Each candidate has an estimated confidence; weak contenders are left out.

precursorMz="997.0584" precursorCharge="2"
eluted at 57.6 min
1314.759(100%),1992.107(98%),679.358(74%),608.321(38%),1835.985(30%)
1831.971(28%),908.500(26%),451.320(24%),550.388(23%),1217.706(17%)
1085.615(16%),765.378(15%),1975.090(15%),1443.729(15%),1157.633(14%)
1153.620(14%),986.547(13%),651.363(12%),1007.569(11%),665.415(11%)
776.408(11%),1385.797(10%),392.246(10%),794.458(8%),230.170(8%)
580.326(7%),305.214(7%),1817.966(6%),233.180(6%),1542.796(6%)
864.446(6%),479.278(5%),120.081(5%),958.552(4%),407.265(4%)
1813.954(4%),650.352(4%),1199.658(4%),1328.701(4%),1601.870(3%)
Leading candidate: [TMTpro]-SSEAPPLVNEDVK[TMTpro] (firm, 99%)
Mass error: -0.1 ppm
Cleavages seen: 11 of 12
Protein's organism: Rattus norvegicus
Termini: one end was not made by the enzyme
Order not shown by the fragments: P6-L7
Ion assignments: y9 1314.759 | b4 679.358 | b3 608.321 | y5 908.500 | y1 451.320 | y2 550.388 | y8 1217.706 | b8 1085.615 | b11 1443.729 | b7 986.547 | a4 651.363 | y6 1007.569 | y3 665.415 | b5 776.408 | y10 1385.797 | b1 392.246 | y4 794.458 | a3 580.326 | intact tag 305.214 | b12 1542.796 | b2 479.278 | a7 958.552 | internal PPLV 407.265 | internal PPLVNE 650.352 | b9 1199.658 | b10 1328.701 | y12 1601.870

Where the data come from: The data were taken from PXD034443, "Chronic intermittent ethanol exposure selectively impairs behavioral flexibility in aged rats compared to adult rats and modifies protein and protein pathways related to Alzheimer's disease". The sample under study is from Rattus norvegicus. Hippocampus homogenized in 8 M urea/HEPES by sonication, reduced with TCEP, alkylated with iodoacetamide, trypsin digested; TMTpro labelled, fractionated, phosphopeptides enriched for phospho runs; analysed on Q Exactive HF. Experimental condition: material: hippocampus; time: aged (70 weeks old at start); tmt mix: ethanol gavage and water gavage rats; fraction: 16. The proteins had been digested by trypsin. The experiment used Q Exactive HF as its mass spectrometer.